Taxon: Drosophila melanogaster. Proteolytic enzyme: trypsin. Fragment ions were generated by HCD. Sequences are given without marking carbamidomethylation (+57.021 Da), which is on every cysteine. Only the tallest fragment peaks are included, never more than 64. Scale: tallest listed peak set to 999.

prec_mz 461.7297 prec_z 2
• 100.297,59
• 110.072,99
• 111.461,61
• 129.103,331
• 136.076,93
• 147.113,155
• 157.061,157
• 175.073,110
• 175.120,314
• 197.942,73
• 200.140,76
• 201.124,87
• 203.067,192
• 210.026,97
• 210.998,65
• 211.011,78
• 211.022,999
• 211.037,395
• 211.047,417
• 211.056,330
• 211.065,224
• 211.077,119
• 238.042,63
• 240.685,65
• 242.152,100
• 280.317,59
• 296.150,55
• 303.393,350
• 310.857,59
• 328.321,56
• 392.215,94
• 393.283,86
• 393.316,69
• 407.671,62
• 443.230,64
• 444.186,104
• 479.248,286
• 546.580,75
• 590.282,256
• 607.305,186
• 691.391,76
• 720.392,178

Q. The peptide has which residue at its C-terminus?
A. K = lysine.

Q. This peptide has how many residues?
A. It has 9 residues.

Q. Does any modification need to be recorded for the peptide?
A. No, none.

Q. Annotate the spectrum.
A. y1 at 147.11, y4 at 392.22, y5 at 479.25, y6 at 607.31, y7 at 720.39, b2 at 203.07, y1-H2O at 129.10, y6-NH3 at 590.28, a2 at 175.07

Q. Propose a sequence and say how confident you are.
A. SDLQSSASK
Confidence: almost certain

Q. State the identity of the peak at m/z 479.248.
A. What appears at m/z 479.248 is y5, namely the last 5 residues (SSASK), charge 1+.

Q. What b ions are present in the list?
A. b2.

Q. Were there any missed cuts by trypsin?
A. It has none.